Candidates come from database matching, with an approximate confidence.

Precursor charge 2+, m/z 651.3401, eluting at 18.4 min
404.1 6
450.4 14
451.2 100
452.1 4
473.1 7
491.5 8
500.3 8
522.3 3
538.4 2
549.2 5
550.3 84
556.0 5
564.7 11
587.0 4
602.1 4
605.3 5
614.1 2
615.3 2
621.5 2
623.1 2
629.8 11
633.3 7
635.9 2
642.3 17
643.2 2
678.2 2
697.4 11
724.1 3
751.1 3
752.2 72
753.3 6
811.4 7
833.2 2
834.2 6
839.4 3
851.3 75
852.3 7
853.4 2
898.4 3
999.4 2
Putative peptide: (ac)-METSNFVK(itraq8), 0.99
PTMs: acetylation on the N-terminus and an iTRAQ 8-plex tag on K8; Formula: C50[13C]7H92N13[15N]O18S; Precursor error: +1.3 ppm; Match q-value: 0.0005
Ions assigned: y1 at 451.2, y2 at 550.3, y3 at 697.4, y4 at 811.4, y5 at 898.4, y6++ at 500.3, y7++ at 564.7, b3 at 404.1, b6 at 752.2, b7 at 851.3, b4-H2O at 473.1, b7-H2O at 833.2, b7-NH3 at 834.2, precursor-H2O++ at 642.3, y1 iso1 at 452.1, b6 iso1 at 753.3, b7 iso1 at 852.3

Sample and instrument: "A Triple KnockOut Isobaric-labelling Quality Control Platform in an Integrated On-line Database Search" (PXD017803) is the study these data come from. Sample: Saccharomyces cerevisiae. The study presents a quality control platform for isobaric-tag (TMTpro) quantification built on a Triple Knock-Out yeast digest standard, in which knockout channels reveal ratio compression from ion interference. Labelled standard digests are acquired with different acquisition methods to compare interference and instrument performance. Proteolysis: trypsin. MS2 fragmentation method: CID. The fragment scans are low resolution (about ±0.5 m/z).